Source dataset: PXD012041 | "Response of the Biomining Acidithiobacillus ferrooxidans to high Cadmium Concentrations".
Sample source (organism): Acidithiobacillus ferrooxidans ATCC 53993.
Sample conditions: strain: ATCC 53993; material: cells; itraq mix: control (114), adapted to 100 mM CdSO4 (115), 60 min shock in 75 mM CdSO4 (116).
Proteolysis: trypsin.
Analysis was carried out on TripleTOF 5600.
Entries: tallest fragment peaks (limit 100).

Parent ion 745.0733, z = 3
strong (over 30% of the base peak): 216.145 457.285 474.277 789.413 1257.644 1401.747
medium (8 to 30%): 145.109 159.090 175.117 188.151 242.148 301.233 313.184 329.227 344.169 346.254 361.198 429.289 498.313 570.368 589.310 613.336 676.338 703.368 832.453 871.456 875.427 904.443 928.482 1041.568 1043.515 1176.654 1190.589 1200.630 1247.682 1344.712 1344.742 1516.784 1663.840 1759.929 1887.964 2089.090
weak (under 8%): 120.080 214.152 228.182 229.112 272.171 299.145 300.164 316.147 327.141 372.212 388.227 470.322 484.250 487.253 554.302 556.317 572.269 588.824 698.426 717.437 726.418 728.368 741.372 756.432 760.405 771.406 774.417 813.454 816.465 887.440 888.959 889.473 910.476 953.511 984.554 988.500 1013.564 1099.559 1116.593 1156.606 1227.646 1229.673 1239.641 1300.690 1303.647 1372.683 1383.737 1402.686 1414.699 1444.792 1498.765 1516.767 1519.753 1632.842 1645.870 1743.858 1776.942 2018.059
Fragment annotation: 175.12 (y1), 361.20 (y2), 474.28 (y3), 589.31 (y4), 676.34 (y5), 789.41 (y6), 904.44 (y7), 1176.65 (y8), 588.82 (y8²⁺), 1247.68 (y9), 1344.74 (y10), 1401.75 (y11), 1516.78 (y12), 1663.84 (y13), 1776.94 (y14), 888.96 (y14²⁺), 2018.06 (y16), 216.15 (b1), 329.23 (b2), 457.29 (b3), 570.37 (b4), 717.44 (b5), 832.45 (b6), 889.47 (b7), 1444.79 (b11), 1759.93 (b14), 344.17 (y2-NH3), 572.27 (y4-NH3), 771.41 (y6-H2O), 1229.67 (y9-H2O), 1383.74 (y11-H2O), 1498.77 (y12-H2O), 1887.96 (y15-NH3), 871.46 (b14-H2O²⁺), 928.48 (b15-NH3²⁺), 188.15 (a1), 301.23 (a2), 429.29 (a3), 214.15 (int IQ-CO), 242.15 (int IQ), 316.15 (int DIS), 388.23 (int K[iTRAQ4plex]D), 498.31 (int GPAK[iTRAQ4plex]), 556.32 (int PAK[iTRAQ4plex]D), 756.43 (int PAK[iTRAQ4plex]DIS), 120.08 (Imm-F), 159.09 (Imm-W), 145.11 (whole tag)
Leading candidate: [iTRAQ4plex]-AIQLFDGPAK[iTRAQ4plex]DISDLWR - secure, 99%
Elemental formula: C97[13C]6H161N25[15N]2O28 | Share of listed intensity explained: 69% | Backbone bonds with an ion: 16 of 16 | Source protein: Ribulose bisphosphate carboxylase (DN052_15030, A0A2W1KBX3) | Location: 132-148 | Taxon: Acidithiobacillus ferrooxidans | Order not fixed by the main ion series: none